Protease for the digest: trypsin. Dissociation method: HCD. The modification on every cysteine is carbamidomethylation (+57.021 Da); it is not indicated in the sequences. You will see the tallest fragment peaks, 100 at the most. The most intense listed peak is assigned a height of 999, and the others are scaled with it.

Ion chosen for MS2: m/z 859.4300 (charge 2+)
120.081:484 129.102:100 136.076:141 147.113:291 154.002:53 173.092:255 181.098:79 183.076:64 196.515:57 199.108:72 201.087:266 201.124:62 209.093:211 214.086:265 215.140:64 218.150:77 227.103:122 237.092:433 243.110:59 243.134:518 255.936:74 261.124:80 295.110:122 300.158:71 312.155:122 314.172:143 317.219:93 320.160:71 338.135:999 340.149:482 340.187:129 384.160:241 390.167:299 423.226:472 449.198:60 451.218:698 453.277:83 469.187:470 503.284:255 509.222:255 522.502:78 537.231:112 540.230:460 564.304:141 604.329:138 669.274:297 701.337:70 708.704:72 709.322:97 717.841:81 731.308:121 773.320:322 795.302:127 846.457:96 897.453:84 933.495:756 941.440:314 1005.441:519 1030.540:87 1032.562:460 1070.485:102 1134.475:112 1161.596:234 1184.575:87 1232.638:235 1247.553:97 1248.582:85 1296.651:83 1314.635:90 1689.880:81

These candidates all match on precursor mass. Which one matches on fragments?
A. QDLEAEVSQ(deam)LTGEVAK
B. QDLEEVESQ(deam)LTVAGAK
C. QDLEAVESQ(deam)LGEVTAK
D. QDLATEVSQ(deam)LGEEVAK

Answer: A, QDLEAEVSQ(deam)LTGEVAK. The counts of b and y ions that match are 10 for A, 3 for B, 7 for C and 3 for D.

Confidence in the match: confident, 99%
Identified fragments: 147.113 y1; 218.150 y2; 317.219 y3; 503.284 y5; 604.329 y6; 846.457 y8; 933.495 y9; 1032.562 y10; 1161.596 y11; 1232.638 y12; 129.102 y1-H2O; 201.124 y2-NH3; 340.149 b3-NH3; 469.187 b4-NH3; 540.230 b5-NH3; 669.274 b6-NH3; 300.158 int. AEV; 314.172 int. LEA